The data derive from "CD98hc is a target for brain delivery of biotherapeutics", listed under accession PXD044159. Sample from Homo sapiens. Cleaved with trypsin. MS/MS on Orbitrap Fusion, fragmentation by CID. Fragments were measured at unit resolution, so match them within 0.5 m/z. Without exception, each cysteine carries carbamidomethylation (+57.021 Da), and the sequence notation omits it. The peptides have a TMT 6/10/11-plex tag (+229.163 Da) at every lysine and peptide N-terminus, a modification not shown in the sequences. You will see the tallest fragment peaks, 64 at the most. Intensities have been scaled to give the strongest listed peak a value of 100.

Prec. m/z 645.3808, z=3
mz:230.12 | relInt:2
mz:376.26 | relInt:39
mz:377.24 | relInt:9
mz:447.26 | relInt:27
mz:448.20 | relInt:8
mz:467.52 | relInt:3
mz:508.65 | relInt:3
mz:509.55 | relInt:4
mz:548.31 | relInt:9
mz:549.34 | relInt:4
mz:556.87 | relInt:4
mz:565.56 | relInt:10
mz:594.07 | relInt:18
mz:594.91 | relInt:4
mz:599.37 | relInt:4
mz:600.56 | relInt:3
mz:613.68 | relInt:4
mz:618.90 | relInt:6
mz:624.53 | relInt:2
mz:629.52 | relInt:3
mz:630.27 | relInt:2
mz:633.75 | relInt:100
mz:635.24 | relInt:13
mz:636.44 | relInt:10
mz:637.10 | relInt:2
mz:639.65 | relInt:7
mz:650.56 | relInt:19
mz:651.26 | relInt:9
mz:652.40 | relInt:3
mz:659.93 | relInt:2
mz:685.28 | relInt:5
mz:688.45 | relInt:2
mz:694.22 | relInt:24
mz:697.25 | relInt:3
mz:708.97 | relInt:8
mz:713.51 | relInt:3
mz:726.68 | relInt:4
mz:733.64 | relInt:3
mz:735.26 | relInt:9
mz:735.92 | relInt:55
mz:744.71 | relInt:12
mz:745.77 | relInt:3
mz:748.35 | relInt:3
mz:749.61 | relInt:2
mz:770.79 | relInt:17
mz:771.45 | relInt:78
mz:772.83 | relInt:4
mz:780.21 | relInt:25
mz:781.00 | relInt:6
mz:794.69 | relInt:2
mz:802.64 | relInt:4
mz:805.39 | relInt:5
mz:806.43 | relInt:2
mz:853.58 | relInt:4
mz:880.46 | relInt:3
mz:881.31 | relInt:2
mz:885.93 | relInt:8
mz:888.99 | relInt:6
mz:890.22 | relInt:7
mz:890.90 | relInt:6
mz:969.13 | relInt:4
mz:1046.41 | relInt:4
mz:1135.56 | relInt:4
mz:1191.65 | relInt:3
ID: TSSQNGVLLGISTAK
Confidence in the match: firm
Modified residues: only the fixed ones; Molecular formula: C78[13C]8H150N20[15N]2O27; Calculated mass: 1933.1250 Da; Error: -2.3 ppm; Explained intensity: 40%; Bond coverage: 8 of 14; Protein: Laminin subunit alpha-1 (LAMA1, P25391); Precursor neutral mass: 1933.121 Da; Stretches of unproven order: S2-Q4, N5-L9
Labelled peaks: 376.26 = y1 | 377.24 = y1 iso1 | 447.26 = y2 | 448.20 = y2 iso1 | 548.31 = y3 | 549.34 = y3 iso1 | 565.56 = b9^2 | 594.07 = b10^2 | 635.24 = y4 | 650.56 = b11^2 | 651.26 = y11^2 | 694.22 = b12^2 | 735.26 = b13-H2O^2 | 744.71 = b13^2 | 748.35 = y5 | 770.79 = b14-H2O^2 | 780.21 = b14^2 | 802.64 = y14^2 | 805.39 = y6 | 806.43 = y6 iso1